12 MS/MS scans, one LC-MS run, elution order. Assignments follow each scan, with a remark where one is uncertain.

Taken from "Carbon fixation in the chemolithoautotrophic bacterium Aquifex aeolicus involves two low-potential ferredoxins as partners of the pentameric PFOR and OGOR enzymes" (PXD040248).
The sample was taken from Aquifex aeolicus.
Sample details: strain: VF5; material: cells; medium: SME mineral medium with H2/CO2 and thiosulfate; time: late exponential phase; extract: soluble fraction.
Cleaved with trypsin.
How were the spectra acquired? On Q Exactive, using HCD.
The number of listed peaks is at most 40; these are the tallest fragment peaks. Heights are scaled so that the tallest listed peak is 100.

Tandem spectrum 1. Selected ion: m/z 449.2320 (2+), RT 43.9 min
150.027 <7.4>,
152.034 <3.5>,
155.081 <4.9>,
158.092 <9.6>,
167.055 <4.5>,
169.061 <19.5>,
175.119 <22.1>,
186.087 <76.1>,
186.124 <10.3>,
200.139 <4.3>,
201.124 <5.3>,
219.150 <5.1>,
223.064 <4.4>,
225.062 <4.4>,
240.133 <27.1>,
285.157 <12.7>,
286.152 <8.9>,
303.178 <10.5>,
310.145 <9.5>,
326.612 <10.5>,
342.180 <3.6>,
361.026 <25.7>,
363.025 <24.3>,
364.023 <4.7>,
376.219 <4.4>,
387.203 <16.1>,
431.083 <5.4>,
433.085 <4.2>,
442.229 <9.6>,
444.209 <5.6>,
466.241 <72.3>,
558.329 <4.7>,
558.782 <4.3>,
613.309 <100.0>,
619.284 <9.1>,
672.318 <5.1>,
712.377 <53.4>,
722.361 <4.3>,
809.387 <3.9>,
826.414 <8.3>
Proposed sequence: ANVFYQR 99%
Mods: none | Precursor error: -1.1 ppm | Backbone bonds with an ion: 6 of 6 | Source protein: Type IV pilus twitching motility protein PilT (ENJ61_00680, A0A7C5QDI5) | Location: 93-99 | Order taken from the database: none
Ions assigned:
a2: 158.092
b2-17: 169.061
y1: 175.119
b2: 186.087
b3: 285.157
y2-17: 286.152
y2: 303.178
y3: 466.241
y4: 613.309
y5: 712.377
y6-17: 809.387
y6: 826.414

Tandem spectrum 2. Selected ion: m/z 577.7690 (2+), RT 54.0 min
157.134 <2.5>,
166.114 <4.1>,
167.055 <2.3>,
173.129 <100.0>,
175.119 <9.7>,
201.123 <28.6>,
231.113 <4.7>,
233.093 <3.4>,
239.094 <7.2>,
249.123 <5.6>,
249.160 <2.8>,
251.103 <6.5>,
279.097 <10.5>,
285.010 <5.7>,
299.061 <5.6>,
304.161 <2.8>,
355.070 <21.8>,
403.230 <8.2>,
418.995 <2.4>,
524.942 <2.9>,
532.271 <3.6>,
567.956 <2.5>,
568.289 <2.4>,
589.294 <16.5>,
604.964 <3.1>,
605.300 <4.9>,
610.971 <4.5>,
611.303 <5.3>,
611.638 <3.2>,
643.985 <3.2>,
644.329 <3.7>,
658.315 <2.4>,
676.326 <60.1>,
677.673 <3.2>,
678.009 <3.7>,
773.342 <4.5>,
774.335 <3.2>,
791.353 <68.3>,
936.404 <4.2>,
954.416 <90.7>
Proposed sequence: SLYDSGEVER 99%
Mods: none | Precursor error: -1.5 ppm | Backbone bonds with an ion: 8 of 9 | Source protein: Arginine--tRNA ligase (argS, O67068) | Location: 289-298 | Order taken from the database: S1-L2
Ions assigned:
a2: 173.129
y1: 175.119
b2: 201.123
int YD-28: 251.103
int YD: 279.097
y2: 304.161
y3: 403.230
y4: 532.271
y5: 589.294
y6-18: 658.315
y6: 676.326
y7-18: 773.342
y7: 791.353
y8-18: 936.404
y8: 954.416

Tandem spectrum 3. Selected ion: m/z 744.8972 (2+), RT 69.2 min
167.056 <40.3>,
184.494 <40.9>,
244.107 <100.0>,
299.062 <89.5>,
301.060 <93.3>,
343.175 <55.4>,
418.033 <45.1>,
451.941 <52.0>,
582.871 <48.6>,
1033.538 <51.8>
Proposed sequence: WGVLIEEHYSKK 90%
Mods: none | Precursor error: +1.7 ppm | Backbone bonds with an ion: 3 of 11 | Source protein: Phosphoenolpyruvate synthase (ppsA, O67899) | Location: 304-315 | Order taken from the database: W1-G2, I5-K12
Ions assigned:
b2: 244.107
b3: 343.175
y8: 1033.538

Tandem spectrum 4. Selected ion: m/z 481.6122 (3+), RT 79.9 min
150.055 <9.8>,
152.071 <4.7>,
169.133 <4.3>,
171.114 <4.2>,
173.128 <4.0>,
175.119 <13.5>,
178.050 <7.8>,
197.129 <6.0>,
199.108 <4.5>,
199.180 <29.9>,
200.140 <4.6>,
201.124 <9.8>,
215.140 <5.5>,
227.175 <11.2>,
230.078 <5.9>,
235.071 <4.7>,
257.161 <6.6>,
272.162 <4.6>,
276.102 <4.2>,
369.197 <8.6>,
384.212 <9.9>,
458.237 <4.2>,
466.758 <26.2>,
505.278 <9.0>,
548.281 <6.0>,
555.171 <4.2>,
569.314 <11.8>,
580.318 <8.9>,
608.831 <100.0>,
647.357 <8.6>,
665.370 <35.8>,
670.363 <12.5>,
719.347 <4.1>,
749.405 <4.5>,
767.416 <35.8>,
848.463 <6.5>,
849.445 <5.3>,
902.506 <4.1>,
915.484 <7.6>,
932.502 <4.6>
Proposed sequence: ILGGGLPVGAYGGRR 90%
Mods: none | Precursor error: -0.4 ppm | Backbone bonds with an ion: 5 of 14 | Source protein: Glutamate-1-semialdehyde 2,1-aminomutase (hemL, O66998) | Location: 265-279 | Order taken from the database: G4-L6, P7-R14
Ions assigned:
int PV-28: 169.133
int LG: 171.114
y1: 175.119
int PV: 197.129
a2: 199.180
b2: 227.175
y9-17^2: 458.237
y9^2: 466.758
y12^2: 580.318
y13^2: 608.831
y14^2: 665.370
y7-17: 719.347
y9-17: 915.484
y9: 932.502

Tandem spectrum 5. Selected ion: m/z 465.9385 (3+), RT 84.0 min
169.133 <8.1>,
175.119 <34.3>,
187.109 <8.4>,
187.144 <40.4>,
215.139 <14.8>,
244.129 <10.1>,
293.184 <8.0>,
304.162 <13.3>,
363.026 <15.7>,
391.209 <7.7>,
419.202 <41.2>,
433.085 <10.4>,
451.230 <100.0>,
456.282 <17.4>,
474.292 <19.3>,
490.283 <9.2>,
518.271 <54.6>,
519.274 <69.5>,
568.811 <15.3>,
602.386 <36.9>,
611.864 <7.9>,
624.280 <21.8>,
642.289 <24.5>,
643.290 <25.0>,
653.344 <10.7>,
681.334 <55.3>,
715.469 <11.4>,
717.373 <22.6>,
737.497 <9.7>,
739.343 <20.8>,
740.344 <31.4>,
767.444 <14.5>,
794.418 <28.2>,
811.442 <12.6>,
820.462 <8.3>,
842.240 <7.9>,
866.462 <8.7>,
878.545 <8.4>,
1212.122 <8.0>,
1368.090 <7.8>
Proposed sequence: RDFVYIKDVIK 99%
Mods: none | Precursor error: +1.1 ppm | Backbone bonds with an ion: 7 of 10 | Source protein: ADP-glyceromanno-heptose 6-epimerase (rfaD, A0A9D0YPP5) | Location: 210-220 | Order taken from the database: R1-F3, I10-K11
Ions assigned:
int KD: 244.129
y5-17^2: 293.184
a3: 391.209
b3: 419.202
y4-18: 456.282
y4: 474.292
b4: 518.271
b8^2: 519.274
b9^2: 568.811
y5: 602.386
a5: 653.344
b5: 681.334
y6: 715.469
b6: 794.418

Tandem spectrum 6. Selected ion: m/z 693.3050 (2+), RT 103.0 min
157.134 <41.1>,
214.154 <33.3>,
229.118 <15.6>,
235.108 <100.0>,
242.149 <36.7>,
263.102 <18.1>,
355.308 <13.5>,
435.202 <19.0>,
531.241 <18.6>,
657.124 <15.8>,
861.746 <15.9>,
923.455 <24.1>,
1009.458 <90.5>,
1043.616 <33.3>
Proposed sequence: DFNPEDFMDKK 60% / other 40%
Ions assigned:
a2: 235.108
b2: 263.102
y8: 1009.458

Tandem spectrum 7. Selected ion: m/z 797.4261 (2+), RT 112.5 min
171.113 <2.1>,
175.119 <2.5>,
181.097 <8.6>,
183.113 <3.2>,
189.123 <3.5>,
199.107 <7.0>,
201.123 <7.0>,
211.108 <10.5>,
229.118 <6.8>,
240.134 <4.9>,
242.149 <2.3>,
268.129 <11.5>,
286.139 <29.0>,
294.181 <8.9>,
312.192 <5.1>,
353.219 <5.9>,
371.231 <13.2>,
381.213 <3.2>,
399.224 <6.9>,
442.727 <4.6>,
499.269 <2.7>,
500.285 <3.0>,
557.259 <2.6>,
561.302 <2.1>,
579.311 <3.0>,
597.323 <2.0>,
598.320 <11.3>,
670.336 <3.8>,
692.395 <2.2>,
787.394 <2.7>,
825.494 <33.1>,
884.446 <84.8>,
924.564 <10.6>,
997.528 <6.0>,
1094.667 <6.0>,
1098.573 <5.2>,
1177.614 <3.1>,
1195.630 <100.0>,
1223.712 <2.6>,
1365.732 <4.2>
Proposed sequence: EVGLPTIPGTEEPVR 99%
Mods: none | Precursor error: -2.1 ppm | Backbone bonds with an ion: 9 of 14 | Source protein: Biotin carboxylase (accC2, O67449) | Location: 124-138 | Order taken from the database: E1-V2, G9-E11, E12-V14
Ions assigned:
int GL: 171.113
y1: 175.119
int PT-18: 181.097
int PT: 199.107
a2: 201.123
b2-18: 211.108
b2: 229.118
b3-18: 268.129
b3: 286.139
int LPT-18: 294.181
int LPT: 312.192
a4: 371.231
b4-18: 381.213
b4: 399.224
y8^2: 442.727
y9^2: 499.269
y4: 500.285
b6-18: 579.311
b6: 597.323
y11^2: 598.320
b7-18: 692.395
y7: 787.394
y8: 884.446
y9: 997.528
y10: 1098.573
y11-18: 1177.614
y11: 1195.630
y13: 1365.732

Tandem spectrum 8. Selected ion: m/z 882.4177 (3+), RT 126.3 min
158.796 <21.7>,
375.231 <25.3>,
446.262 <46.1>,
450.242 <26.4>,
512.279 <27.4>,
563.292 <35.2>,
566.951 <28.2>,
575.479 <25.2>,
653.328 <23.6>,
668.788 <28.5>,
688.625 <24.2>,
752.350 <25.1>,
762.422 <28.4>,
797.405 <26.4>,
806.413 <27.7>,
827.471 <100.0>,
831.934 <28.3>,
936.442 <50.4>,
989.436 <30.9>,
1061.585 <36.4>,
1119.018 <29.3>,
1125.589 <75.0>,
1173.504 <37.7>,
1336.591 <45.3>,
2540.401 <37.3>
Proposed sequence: DLYHAC(+57.02)EVANYIAPEHLEVM(+15.99)VR 60% / other 40%
Ions assigned:
y7^2: 450.242
y9^2: 563.292
b11^2: 668.788
y6: 762.422
y9-64: 1061.585
b10: 1173.504

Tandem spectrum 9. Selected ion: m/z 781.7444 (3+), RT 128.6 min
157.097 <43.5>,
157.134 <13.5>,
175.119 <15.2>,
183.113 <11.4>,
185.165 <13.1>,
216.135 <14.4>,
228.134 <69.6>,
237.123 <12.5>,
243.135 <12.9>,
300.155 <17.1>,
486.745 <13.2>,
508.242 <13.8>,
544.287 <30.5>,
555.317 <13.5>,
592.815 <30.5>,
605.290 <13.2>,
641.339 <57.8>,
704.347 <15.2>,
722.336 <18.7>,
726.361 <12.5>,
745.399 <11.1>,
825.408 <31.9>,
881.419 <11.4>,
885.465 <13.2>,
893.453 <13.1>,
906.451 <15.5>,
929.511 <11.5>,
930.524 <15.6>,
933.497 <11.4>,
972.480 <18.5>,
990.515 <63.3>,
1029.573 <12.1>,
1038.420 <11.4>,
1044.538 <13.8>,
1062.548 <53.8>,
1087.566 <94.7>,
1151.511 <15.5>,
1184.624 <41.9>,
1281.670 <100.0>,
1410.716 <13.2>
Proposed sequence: GVALDVYSKEPPPPEFIDELK 90%
Mods: none | Precursor error: +2.9 ppm | Backbone bonds with an ion: 9 of 20 | Source protein: D-3-phosphoglycerate dehydrogenase (serA, O67741) | Location: 253-273 | Order taken from the database: G1-V2, L4-V6, Y7-K9, E15-K21
Ions assigned:
b2: 157.097
int SK: 216.135
b3: 228.134
int EL: 243.135
int ALD: 300.155
int YSKE: 508.242
y9^2: 544.287
b6: 555.317
y10^2: 592.815
y11^2: 641.339
y7: 893.453
b9: 933.497
y8: 990.515
b10-18: 1044.538
b10: 1062.548
y9: 1087.566
y10: 1184.624
y11: 1281.670
y12: 1410.716

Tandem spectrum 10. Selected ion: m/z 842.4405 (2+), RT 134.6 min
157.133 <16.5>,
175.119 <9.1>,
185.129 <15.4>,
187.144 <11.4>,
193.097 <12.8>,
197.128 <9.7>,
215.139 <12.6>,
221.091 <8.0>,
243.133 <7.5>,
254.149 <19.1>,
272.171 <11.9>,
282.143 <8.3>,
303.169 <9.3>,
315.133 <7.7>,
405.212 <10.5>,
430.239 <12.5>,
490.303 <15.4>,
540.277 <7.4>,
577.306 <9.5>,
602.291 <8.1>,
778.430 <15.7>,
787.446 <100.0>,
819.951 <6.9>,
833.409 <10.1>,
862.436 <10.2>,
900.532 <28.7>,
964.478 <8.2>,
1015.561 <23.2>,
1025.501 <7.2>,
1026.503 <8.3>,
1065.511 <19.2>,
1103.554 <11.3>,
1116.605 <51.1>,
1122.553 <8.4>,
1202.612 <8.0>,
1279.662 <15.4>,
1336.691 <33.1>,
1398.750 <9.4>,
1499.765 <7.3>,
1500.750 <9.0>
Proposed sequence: ALYGYTDIPIFGTPR 99%
Mods: none | Precursor error: -0.2 ppm | Backbone bonds with an ion: 11 of 14 | Source protein: Ferredoxin oxidoreductase alpha subunit (forA1, O67254) | Location: 362-376 | Order taken from the database: A1-L2, P9-I10, G12-T13
Ions assigned:
a2: 157.133
y1: 175.119
b2: 185.129
int YG-28: 193.097
int YG: 221.091
y2: 272.171
b4: 405.212
y4: 430.239
y5: 577.306
y7: 787.446
y8: 900.532
y9: 1015.561
y10: 1116.605
y11: 1279.662
y12: 1336.691
y13: 1499.765

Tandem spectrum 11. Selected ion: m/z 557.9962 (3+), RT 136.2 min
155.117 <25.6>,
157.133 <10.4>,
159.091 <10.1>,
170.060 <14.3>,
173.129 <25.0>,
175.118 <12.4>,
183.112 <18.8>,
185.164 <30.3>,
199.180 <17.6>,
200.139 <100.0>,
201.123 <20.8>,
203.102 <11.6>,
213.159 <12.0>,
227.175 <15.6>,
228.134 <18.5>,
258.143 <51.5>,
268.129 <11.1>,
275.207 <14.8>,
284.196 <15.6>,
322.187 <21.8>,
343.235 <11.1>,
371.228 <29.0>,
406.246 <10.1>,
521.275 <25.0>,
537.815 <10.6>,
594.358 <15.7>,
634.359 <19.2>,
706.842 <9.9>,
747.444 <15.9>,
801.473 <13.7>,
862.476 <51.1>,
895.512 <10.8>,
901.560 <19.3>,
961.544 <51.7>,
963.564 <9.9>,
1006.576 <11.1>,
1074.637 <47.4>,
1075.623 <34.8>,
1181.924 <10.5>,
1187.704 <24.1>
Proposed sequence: NLSGIIIVDLIDMKK 99%
Mods: none | Precursor error: +1.6 ppm | Backbone bonds with an ion: 10 of 14 | Source protein: Cytoplasmic axial filament protein (cafA, O67311) | Location: 315-329 | Order taken from the database: N1-L2, S3-I5
Ions assigned:
int LS-28: 173.129
int LS-18: 183.112
int IV-28: 185.164
int II-28: 199.180
a2: 200.139
int LS: 201.123
int IV: 213.159
int II: 227.175
b2: 228.134
int LSG: 258.143
y2: 275.207
int GII: 284.196
int LSGI: 371.228
y3: 406.246
y4: 521.275
y9^2: 537.815
y10^2: 594.358
y5: 634.359
y6: 747.444
y7: 862.476
y8: 961.544
y10: 1187.704

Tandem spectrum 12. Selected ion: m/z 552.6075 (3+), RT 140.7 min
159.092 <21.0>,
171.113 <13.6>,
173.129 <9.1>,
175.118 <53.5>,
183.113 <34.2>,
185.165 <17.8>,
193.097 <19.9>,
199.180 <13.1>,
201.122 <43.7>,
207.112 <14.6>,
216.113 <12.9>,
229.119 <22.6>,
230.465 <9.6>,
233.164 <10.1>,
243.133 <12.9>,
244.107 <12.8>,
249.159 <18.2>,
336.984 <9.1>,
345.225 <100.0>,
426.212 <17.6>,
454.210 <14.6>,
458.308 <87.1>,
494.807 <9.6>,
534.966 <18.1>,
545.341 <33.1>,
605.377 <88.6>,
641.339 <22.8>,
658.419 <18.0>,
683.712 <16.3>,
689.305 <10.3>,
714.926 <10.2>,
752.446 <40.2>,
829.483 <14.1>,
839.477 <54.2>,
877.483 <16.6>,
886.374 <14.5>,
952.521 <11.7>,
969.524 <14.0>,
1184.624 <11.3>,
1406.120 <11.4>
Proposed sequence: EVGWDTESFFLGLR 99%
Mods: none | Precursor error: +0.9 ppm | Backbone bonds with an ion: 7 of 13 | Source protein: Twitching mobility protein (pilU, O67906) | Location: 180-193 | Order taken from the database: E1-V2, G3-E7, G12-L13
Ions assigned:
imm(W): 159.092
int LG: 171.113
y1: 175.118
a2: 201.122
int GW-28: 216.113
b2: 229.119
int GW: 244.107
y3: 345.225
b4-18: 454.210
y4: 458.308
y5: 605.377
y6: 752.446
y7: 839.477